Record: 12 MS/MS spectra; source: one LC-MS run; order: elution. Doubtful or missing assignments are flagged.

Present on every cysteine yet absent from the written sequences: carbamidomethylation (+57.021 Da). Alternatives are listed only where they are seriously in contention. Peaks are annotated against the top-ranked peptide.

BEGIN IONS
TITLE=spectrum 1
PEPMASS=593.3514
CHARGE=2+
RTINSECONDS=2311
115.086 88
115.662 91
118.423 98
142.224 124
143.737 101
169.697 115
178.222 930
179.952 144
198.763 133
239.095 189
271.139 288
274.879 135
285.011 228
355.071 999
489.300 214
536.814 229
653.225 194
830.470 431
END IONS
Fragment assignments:
489.300,y4
536.814,y8++
830.470,y7
Rank 1: LK(gg)NQVTQLK
Assignment confidence: fairly confident
Mass error: +0.4 ppm
From protein: C-1-tetrahydrofolate synthase, cytoplasmic (MTHFD1, P11586)
Protein's organism: Homo sapiens
Order not shown by the fragments: N3-V5, T6-K9

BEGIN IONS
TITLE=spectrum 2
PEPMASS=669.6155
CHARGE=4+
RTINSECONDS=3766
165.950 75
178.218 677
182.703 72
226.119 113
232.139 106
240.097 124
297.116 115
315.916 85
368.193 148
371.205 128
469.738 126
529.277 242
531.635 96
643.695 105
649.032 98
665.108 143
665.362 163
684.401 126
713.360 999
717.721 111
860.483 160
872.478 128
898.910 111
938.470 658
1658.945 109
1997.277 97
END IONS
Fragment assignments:
226.119,internal-QP
232.139,y2
240.097,b2-NH3
297.116,b3-NH3
371.205,internal-QK(gg)
469.738,y9++
529.277,y5
665.108,prec-H2O++++
665.362,prec-NH3++++
684.401,b12++
713.360,y7
860.483,b14-H2O++
938.470,y9
Rank 1: QQGVLALRPYLQK(gg)QPQPSPAEGR
Assignment confidence: tentative

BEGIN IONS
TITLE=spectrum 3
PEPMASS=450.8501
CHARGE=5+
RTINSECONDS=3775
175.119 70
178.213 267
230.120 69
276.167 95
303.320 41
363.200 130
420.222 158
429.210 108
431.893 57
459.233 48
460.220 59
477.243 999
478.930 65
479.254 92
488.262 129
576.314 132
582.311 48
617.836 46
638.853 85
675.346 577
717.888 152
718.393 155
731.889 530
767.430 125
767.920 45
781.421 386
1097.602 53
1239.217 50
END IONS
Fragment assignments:
175.119,y1
230.120,y5-H2O++
276.167,y2
363.200,y3
420.222,y4
429.210,b3
459.233,y5-H2O
460.220,y5-NH3
477.243,y5
488.262,b12+++
576.314,y6
617.836,b10++
675.346,b11++
731.889,b12++
781.421,b13++
1097.602,b9
Rank 1: DAK(gg)LDKAQIHDLVLVGGSTR
Assignment confidence: fairly confident
Alternative assignments: DAKLDK(gg)AQIHDLVLVGGSTR [doubtful]
Too few site-determining ions to place the modification firmly.
Mass error: +0.6 ppm
From protein: Heat shock 70 kDa protein 1A (HSPA1A, P0DMV8)
Protein's organism: Homo sapiens
Order not shown by the fragments: D1-K3, L4-I9

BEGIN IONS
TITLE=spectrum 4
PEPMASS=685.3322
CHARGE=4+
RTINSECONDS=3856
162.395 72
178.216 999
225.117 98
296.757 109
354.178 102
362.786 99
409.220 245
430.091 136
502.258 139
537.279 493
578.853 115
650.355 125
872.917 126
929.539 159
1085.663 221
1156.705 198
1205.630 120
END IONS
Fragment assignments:
354.178,b2-H2O
409.220,y3
537.279,y4
650.355,y5
872.917,b13++
Rank 1: EK(gg)LQEEM(ox)LQREEAENTLQSFR
Assignment confidence: tentative

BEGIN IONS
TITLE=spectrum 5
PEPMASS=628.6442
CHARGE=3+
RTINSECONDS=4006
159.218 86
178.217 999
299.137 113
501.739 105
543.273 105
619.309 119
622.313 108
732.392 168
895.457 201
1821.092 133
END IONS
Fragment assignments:
619.309,y5
732.392,y6
895.457,y7
Rank 1: YGK(gg)SLYYYIQQDTK
Assignment confidence: tentative

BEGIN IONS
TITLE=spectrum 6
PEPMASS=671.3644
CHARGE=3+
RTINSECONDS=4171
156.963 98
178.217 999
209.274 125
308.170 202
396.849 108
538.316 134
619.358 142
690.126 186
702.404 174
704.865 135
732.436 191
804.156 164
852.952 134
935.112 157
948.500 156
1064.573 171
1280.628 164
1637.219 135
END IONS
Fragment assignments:
308.170,b3
619.358,b6
702.404,y5
732.436,b7
852.952,y14++
948.500,b9
1064.573,y8
1280.628,y10
Rank 1: GIHPTIISESFQK(gg)ALEK
Assignment confidence: fairly confident
Mass error: -1.2 ppm
From protein: T-complex protein 1 subunit delta (CCT4, P50991)
Protein's organism: Homo sapiens
Order not shown by the fragments: G1-H3, P4-I6, S8-E9, S10-Q12, K13-K17

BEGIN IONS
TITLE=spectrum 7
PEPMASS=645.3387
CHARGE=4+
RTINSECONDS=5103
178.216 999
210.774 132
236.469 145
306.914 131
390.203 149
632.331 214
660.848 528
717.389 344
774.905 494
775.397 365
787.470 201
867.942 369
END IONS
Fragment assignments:
632.331,y10++
660.848,y11++
717.389,y12++
774.905,y13++
867.942,y14++
Rank 1: NLK(gg)FQVWDLGGQTSIRPYWR
Assignment confidence: fairly confident
Mass error: +0.6 ppm
From protein: ADP-ribosylation factor-like protein 1 (ARL1, P40616)
Protein's organism: Homo sapiens
Order not shown by the fragments: N1-V6, G11-R20

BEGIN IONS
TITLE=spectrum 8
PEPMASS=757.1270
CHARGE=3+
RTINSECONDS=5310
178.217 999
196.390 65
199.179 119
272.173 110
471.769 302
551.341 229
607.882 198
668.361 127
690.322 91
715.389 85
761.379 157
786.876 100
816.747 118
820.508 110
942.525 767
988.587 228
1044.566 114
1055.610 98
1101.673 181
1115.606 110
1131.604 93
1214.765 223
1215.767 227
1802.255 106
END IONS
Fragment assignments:
199.179,a2
471.769,y8++
551.341,b9++
607.882,b10++
668.361,internal-PQTLLD
820.508,b6
942.525,y8
1055.610,y9
1101.673,b9
1214.765,b10
1215.767,b10 iso1
Rank 1: LLK(gg)THLPLALLPQTLLDQK
Assignment confidence: tentative

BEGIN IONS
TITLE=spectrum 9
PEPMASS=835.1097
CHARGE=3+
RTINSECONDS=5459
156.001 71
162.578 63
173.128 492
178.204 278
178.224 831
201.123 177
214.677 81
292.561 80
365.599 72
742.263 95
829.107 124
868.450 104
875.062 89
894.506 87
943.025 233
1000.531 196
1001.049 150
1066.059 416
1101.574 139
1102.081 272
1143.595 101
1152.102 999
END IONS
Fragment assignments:
173.128,a2
201.123,b2
829.107,prec-H2O+++
943.025,y17++
1000.531,y18++
1066.059,y19++
1101.574,y20++
1102.081,y20++ iso1
1143.595,y21-NH3++
1152.102,y21++
Rank 1: TVTAMDVVYALKRQGRTLYGFGG
Assignment confidence: tentative

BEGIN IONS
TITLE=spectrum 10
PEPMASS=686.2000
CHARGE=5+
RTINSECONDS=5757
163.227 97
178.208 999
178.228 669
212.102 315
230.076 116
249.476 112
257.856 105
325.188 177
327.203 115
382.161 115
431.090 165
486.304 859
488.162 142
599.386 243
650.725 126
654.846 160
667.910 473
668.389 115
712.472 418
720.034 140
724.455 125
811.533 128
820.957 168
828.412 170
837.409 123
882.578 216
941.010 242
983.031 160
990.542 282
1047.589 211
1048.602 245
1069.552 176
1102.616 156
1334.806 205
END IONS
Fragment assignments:
212.102,internal-PN
230.076,b2
325.188,internal-LPN
327.203,internal-GGVL
486.304,y3
488.162,b4
599.386,y4
667.910,y11++
712.472,y5
724.455,y12++
811.533,y6
882.578,y7
941.010,b18++
990.542,b19++
1069.552,b9
1334.806,y11
Rank 1: NDEELNKLLGKVTIAQGGVLPNIQAVLLPK(gg)K
Assignment confidence: fairly confident
Mass error: +0.8 ppm
Order not shown by the fragments: N1-D2, L5-L9, G10-G18, P21-Q24, P29-K31

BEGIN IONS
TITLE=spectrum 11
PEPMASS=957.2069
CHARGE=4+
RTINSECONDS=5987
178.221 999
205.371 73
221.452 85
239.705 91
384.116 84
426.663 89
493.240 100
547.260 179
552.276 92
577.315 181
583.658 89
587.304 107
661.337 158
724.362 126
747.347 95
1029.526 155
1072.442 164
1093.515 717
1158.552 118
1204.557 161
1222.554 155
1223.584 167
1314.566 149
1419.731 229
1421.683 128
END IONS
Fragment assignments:
493.240,b8-H2O++
547.260,y9++
577.315,y4
587.304,b10++
724.362,y5
1093.515,y9
1204.557,y10-H2O
1222.554,y10
1419.731,b12
Rank 1: K(gg)IGYNPDTVAFVPISGWNGDNMLEPSANM(ox)PWFK
Assignment confidence: tentative

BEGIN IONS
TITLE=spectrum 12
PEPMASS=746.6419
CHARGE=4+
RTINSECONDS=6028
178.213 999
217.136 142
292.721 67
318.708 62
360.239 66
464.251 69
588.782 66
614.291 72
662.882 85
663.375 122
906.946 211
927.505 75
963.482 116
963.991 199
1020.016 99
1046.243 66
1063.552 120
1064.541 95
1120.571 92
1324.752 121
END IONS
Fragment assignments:
217.136,a2
614.291,b7-H2O
662.882,y10++
906.946,y14++
927.505,b10-H2O
963.482,y15++
963.991,y15++ iso1
1020.016,y16++
1063.552,y17++
1120.571,b20++
1324.752,y10
Rank 1: MITSAAGIISLLDEDEPQLK(gg)EFALHK
Assignment confidence: tentative

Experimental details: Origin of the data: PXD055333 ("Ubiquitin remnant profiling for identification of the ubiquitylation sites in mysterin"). Sample species: Homo sapiens. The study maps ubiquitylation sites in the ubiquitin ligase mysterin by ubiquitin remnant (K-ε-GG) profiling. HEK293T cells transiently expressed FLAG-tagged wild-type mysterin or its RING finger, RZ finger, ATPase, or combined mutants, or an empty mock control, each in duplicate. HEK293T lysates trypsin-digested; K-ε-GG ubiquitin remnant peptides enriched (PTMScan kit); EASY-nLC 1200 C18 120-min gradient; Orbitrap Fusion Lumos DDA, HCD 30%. Conditions of this sample: strain: HEK293T; material: cells; extract: K-ε-GG ubiquitin remnant peptide enrichment. Protease used: trypsin. Spectra were recorded on Orbitrap Fusion Lumos using HCD fragmentation.